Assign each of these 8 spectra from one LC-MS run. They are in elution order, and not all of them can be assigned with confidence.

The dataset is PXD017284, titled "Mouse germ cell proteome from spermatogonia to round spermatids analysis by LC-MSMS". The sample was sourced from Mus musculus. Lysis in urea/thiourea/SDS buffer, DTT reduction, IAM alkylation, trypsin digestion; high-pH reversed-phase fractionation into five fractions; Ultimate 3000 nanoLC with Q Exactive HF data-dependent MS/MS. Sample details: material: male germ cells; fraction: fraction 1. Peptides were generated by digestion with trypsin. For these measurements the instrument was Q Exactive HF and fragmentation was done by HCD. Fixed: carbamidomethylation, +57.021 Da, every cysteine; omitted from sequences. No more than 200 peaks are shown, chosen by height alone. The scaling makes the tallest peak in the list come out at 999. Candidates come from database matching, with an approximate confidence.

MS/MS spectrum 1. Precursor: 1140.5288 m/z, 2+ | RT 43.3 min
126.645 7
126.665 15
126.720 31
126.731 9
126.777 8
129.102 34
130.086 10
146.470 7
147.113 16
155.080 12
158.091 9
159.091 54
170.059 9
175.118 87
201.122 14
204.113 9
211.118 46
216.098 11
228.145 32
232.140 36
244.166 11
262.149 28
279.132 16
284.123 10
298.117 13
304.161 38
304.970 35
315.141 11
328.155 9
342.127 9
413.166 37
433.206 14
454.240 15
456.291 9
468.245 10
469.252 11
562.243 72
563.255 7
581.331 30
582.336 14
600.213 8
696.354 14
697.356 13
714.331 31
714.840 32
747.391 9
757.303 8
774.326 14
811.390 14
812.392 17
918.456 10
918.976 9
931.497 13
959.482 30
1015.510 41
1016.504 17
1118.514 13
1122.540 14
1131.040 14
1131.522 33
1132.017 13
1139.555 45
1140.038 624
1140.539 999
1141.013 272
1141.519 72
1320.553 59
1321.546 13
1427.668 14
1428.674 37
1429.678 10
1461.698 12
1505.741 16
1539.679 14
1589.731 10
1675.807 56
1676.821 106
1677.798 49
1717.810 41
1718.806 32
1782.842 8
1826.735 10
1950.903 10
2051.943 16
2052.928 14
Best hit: ARPETYQIPASYQPDEEER via the M+1 peak (90%)
Chemical formula: C98H147N27O36; Bond coverage: 8 of 18; Species: Mus musculus
Fragment ions: 175.118 y1 | 562.243 y4 | 1320.553 y11 | 211.118 b2-NH3 | 1717.810 b15 | 304.161 y2 | 1131.522 precursor-NH3++ | 1718.806 b15 13C | 228.145 b2 | 959.482 b8 | 1505.741 b13 | 2051.943 y17 | 454.240 b4 | 1131.040 precursor-H2O++ | 433.206 y3 | 774.326 y6 | 1321.546 y11 13C | 1132.017 precursor-NH3++ 13C | 931.497 a8 | 342.127 int. PDE | 158.091 y1-NH3 | 757.303 y6-NH3 | 600.213 int. PDEEE

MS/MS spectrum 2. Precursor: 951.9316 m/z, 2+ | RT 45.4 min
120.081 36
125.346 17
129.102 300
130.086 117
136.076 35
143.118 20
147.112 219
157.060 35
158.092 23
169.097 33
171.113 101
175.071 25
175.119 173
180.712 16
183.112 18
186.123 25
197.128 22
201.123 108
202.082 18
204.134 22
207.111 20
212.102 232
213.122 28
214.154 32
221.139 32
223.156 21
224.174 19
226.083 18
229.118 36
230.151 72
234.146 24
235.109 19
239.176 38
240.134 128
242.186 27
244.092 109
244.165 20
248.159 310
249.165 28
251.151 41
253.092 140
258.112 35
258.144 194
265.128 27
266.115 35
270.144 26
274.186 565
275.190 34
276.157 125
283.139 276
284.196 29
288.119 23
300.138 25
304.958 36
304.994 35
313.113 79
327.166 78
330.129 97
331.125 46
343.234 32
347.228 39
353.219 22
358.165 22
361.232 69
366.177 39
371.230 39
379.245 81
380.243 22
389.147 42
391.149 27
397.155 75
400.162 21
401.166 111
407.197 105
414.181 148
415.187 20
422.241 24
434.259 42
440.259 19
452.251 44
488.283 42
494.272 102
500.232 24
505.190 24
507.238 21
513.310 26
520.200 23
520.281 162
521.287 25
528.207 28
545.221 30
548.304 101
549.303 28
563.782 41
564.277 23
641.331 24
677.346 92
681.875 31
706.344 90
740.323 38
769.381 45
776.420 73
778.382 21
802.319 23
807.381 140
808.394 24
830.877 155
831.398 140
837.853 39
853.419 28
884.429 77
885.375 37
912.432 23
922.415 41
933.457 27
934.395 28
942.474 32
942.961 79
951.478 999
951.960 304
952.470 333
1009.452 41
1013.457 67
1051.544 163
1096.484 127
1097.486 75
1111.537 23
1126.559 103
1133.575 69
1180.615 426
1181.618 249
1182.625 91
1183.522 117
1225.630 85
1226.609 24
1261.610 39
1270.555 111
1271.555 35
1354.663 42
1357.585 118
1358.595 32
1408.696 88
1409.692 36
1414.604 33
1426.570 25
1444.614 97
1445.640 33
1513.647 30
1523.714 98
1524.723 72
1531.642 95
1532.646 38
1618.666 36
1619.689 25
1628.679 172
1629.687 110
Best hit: LGLSSSSSSSSDTGELMEK via the M+1 peak (99%)
Chemical formula: C75H128N20O35S; Bond coverage: 16 of 18; Species: Mus musculus
Fragment ions: 129.102 y1-H2O | 147.112 y1 | 258.144 y2-H2O | 520.281 y4 | 807.381 y7 | 1096.484 y10 | 276.157 y2 | 1357.585 y13 | 130.086 y1-NH3 | 1183.522 y11 | 1270.555 y12 | 407.197 y3 | 171.113 b2 | 1444.614 y14 | 1531.642 y15 | 706.344 y6 | 1097.486 y10 13C | 922.415 y8 | 1009.452 y9 | 371.230 b4 | 1532.646 y15 13C | 1618.666 y16 | 1271.555 y12 13C | 343.234 a4 | 1358.595 y13 13C | 1513.647 y15-H2O | 284.196 b3 | 391.149 int. SSDT | 521.287 y4 13C | 288.119 int. TGE | 353.219 b4-H2O | 143.118 a2 | 440.259 b5-H2O

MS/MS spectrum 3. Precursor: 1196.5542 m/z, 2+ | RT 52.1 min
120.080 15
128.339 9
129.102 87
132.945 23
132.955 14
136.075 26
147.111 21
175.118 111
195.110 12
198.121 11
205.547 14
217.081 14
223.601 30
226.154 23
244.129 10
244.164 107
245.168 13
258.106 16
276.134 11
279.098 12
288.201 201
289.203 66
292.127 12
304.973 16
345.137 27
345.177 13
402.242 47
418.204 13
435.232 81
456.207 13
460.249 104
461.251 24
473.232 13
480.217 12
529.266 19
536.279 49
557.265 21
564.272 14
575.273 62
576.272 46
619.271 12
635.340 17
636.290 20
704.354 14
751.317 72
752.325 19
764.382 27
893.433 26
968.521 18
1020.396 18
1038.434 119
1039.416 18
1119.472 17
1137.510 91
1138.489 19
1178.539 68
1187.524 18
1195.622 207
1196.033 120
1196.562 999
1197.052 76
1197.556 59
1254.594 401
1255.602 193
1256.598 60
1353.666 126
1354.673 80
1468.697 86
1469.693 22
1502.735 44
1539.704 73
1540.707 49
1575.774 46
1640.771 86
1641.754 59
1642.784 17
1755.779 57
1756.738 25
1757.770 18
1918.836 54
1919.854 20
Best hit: KSEQYDTADVPTYEEVTPYR via the M+1 peak (99%)
Chemical formula: C105H155N25O39; Bond coverage: 14 of 19; Species: Mus musculus
Fragment ions: 1254.594 y10 | 1255.602 y10 13C | 1353.666 y11 | 1038.434 b9 | 175.118 y1 | 1137.510 b10 | 1468.697 y12 | 1640.771 y14 | 435.232 y3 | 1354.673 y11 13C | 1539.704 y13 | 751.317 b6 | 1256.598 y10 13C2 | 1755.779 y15 | 1918.836 y16 | 536.279 y4 | 1540.707 y13 13C | 764.382 y6 | 345.137 int. SEQ | 136.075 imm. Y | 893.433 y7 | 1756.738 b15 | 1469.693 y12 13C | 636.290 b5 | 1919.854 y16 13C | 752.325 b6 13C | 1187.524 precursor-NH3++ | 635.340 y5 | 1119.472 b10-H2O | 258.106 int. EQ | 217.081 int. SE | 473.232 b4 | 418.204 y3-NH3 | 345.177 b3 | 456.207 b4-NH3 | 292.127 int. QY | 619.271 b5-NH3 | 198.121 b2-H2O

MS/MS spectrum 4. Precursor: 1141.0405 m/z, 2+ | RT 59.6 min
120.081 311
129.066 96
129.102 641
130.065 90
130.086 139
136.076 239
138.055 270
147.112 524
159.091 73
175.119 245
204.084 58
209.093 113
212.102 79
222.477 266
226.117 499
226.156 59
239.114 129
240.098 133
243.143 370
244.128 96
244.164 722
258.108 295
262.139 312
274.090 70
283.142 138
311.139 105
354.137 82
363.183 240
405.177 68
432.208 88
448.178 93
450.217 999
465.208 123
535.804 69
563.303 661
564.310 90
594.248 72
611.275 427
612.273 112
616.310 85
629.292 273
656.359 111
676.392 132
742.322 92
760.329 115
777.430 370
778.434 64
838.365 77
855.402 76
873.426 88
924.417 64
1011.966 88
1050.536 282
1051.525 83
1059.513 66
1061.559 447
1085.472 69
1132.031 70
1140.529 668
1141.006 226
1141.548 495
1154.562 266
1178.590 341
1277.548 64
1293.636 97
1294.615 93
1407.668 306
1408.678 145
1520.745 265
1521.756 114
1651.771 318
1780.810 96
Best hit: EQNKEMINDGASWTIISTDK via the M+1 peak (99%)
Chemical formula: C96H154N26O36S; Bond coverage: 15 of 19; Species: Mus musculus
Fragment ions: 450.217 y4 | 563.303 y5 | 129.102 y1-H2O | 147.112 y1 | 611.275 b5-H2O | 243.143 int. NK | 777.430 y7 | 1178.590 y11 | 1651.771 y15 | 262.139 y2 | 1407.668 y13 | 258.108 b2 | 1050.536 y9 | 629.292 b5 | 1520.745 y14 | 363.183 y3 | 1408.678 y13 13C | 130.086 y1-NH3 | 240.098 b2-H2O | 676.392 y6 | 760.329 b6 | 1521.756 y14 13C | 612.273 b5-H2O 13C | 1293.636 y12 | 244.128 y2-H2O | 1780.810 y16 | 129.066 int. GA | 742.322 b6-H2O | 564.310 y5 13C | 432.208 y4-H2O | 873.426 b7 | 354.137 b3-H2O | 855.402 b7-H2O | 159.091 imm. W | 1132.031 precursor-NH3++ | 1085.472 b9-NH3 | 778.434 y7 13C

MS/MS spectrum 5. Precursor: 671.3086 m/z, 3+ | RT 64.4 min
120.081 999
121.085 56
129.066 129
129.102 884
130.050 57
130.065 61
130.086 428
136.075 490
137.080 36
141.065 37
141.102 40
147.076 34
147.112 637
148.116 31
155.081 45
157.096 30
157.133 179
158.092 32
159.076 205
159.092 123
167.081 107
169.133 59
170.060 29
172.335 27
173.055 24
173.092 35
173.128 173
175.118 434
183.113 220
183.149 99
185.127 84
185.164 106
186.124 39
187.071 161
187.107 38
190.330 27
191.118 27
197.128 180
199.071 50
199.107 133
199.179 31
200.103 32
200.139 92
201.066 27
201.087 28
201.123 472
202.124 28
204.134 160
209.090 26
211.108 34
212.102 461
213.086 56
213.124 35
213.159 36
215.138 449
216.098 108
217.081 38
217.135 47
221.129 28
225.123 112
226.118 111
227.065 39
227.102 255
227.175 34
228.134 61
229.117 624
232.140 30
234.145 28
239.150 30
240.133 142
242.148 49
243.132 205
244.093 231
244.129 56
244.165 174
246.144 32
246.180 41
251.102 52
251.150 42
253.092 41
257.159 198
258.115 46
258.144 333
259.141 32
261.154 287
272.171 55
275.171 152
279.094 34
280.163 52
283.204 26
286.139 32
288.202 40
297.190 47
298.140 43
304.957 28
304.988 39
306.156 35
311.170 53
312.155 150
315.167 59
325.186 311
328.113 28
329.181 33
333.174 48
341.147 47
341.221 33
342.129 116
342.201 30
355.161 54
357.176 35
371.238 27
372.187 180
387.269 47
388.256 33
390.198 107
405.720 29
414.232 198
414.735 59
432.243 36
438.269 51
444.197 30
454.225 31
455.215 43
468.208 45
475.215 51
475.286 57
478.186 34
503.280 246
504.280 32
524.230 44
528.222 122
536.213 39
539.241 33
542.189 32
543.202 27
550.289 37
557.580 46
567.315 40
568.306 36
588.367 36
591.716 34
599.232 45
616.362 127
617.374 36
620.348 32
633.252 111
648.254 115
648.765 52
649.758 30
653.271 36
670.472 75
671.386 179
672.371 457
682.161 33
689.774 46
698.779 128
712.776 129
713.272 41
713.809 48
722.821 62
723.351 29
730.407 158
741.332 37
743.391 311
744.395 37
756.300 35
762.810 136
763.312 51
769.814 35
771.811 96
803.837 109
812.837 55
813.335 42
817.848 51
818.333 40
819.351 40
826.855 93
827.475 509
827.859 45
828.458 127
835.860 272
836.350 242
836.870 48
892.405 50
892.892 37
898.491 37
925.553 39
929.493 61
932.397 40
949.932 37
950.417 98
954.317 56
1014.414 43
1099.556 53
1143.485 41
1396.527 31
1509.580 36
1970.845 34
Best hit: IDLPEYQGEPDEISIQK plus a calcium ion in place of two protons (+37.947 Da), site not determined (40%)
Fragment ions: 129.102 y1-H2O | 147.112 y1 | 229.117 b2 | 136.075 imm. Y | 201.123 a2 | 130.086 y1-NH3 | 258.144 y2-NH3 | 835.860 y14++ | 257.159 y2-H2O | 275.171 y2 | 342.129 int. PDE | 826.855 y14-H2O++ | 722.821 y12++ | 929.493 y8 | 475.286 y4 | 311.170 int. SIQ-H2O | 892.405 y15++ | 713.809 y12-H2O++ | 557.580 y14+++ | 455.215 int. DLPE | 550.289 b5-H2O | 137.080 imm. Y 13C | 588.367 y5 | 211.108 b2-H2O | 388.256 y3 | 329.181 int. SIQ | 148.116 y1 13C | 342.201 b3 | 202.124 a2 13C

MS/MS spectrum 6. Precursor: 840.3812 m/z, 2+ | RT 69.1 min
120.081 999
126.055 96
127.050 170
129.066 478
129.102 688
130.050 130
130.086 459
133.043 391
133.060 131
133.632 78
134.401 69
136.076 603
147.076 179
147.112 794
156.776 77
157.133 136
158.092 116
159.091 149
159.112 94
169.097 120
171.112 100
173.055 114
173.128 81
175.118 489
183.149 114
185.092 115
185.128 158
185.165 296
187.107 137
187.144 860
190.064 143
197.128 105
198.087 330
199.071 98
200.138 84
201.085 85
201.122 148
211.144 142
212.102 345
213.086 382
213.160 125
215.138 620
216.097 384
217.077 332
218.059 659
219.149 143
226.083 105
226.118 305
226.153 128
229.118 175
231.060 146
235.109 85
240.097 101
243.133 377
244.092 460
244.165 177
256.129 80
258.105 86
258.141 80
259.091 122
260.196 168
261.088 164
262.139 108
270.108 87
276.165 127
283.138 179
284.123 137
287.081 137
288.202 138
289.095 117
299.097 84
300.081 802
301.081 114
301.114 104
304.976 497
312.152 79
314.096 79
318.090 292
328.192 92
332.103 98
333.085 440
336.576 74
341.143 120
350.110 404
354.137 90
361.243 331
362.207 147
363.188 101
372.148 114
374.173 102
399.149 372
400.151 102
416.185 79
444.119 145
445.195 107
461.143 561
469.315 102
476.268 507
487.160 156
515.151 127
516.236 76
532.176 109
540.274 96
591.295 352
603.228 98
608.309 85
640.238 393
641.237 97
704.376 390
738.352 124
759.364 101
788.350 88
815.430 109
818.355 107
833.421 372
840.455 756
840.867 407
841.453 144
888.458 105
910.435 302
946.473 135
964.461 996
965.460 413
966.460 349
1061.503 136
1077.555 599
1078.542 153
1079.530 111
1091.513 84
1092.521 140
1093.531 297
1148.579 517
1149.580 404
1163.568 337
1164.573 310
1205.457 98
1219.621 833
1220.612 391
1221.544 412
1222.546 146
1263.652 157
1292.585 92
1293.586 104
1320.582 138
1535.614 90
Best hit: CGN[+0.9840]QAAIMELDDTLK (99%)
Chemical formula: C68H114N18O27S2; Bond coverage: 13 of 14
Fragment ions: 964.461 y8 | 1219.621 y11 | 147.112 y1 | 129.102 y1-H2O | 218.059 b2 | 1077.555 y9 | 461.143 b4 | 1148.579 y10 | 476.268 y4 | 130.086 y1-NH3 | 333.085 b3 | 965.460 y8 13C | 1149.580 y10 13C | 133.043 a1 | 704.376 y6 | 833.421 y7 | 591.295 y5 | 966.460 y8 13C2 | 361.243 y3 | 260.196 y2 | 444.119 b4-NH3 | 190.064 a2 | 515.151 b5-NH3 | 372.148 int. GN[+0.9840]QA | 532.176 b5 | 301.114 int. GN[+0.9840]Q | 374.173 int. IME

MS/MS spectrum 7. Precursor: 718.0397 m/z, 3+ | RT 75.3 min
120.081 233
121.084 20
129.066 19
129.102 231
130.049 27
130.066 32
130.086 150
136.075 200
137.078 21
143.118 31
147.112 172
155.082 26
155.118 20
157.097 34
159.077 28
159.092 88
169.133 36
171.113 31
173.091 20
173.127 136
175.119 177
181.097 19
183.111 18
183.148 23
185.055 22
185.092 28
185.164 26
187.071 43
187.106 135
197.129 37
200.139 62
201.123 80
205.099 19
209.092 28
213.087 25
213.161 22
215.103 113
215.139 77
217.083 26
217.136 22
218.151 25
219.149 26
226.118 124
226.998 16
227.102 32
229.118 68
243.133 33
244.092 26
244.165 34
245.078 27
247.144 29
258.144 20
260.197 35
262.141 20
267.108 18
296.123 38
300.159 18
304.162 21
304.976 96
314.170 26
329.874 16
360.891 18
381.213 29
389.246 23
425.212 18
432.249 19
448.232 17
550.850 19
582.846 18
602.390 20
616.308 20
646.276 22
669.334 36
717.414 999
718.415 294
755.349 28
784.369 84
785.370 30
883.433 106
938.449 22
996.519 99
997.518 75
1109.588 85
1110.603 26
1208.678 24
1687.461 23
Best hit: EPSLPQYQVLIVDEVHER via the M+1 peak (99%)
Chemical formula: C96H151N25O31; Bond coverage: 9 of 17; Species: Mus musculus
Fragment ions: 136.075 imm. Y | 175.119 y1 | 883.433 y7 | 996.519 y8 | 1109.588 y9 | 784.369 y6 | 997.518 y8 13C | 296.123 b3-H2O | 669.334 y5 | 227.102 b2 | 785.370 y6 13C | 209.092 b2-H2O | 1208.678 y10 | 304.162 y2 | 137.078 imm. Y 13C | 616.308 int. PQYQV

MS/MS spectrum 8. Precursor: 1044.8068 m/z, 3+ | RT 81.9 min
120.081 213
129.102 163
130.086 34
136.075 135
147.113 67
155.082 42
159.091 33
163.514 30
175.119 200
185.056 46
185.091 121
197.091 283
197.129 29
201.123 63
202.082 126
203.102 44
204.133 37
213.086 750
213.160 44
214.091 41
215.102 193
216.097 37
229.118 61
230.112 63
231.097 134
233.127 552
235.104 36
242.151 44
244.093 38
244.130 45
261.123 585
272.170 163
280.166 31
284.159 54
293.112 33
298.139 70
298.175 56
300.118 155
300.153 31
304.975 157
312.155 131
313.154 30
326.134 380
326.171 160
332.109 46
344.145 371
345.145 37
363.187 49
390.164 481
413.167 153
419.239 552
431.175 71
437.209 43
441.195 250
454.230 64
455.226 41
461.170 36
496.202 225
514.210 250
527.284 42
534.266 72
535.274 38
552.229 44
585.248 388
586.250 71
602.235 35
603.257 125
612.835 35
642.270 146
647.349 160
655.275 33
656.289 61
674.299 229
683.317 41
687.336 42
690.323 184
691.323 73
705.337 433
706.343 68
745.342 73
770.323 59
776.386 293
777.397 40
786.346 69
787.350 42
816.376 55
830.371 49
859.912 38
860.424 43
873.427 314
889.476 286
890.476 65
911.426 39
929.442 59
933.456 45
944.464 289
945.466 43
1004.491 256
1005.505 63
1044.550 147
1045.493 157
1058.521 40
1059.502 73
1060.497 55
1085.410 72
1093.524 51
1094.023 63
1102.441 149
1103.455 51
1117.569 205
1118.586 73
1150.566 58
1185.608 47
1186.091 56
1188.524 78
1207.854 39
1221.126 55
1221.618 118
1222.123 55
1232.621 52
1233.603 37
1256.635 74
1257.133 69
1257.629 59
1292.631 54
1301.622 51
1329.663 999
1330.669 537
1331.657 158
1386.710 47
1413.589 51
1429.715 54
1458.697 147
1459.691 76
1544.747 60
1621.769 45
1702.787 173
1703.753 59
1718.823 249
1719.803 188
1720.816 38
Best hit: NSDPDIQSNMPDVPYEPDLDIEIDFPR via the M+1 peak (99%)
Chemical formula: C136H203N33O50S; Bond coverage: 17 of 26; Species: Mus musculus
Fragment ions: 1329.663 y11 | 419.239 y3 | 1330.669 y11 13C | 390.164 int. PYE | 344.145 int. DLD | 776.386 y6 | 889.476 y7 | 1004.491 y8 | 441.195 int. DPDI | 1718.823 y14 | 120.081 imm. F | 175.119 y1 | 272.170 y2 | 647.349 y5 | 326.171 int. PDI | 300.118 int. SDP | 1102.441 b10 | 1458.697 y12 | 642.270 b6 | 136.075 imm. Y | 312.155 int. PDV | 202.082 b2 | 1459.691 y12 13C | 1085.410 b10-NH3 | 534.266 y4 | 890.476 y7 13C | 454.230 int. PDIQ | 770.323 b7 | 1232.621 y10 | 1413.589 b13 | 185.056 b2-NH3 | 1621.769 y13 | 683.317 int. PDLDIE | 535.274 y4 13C | 859.912 y14++ | 345.145 int. DLD 13C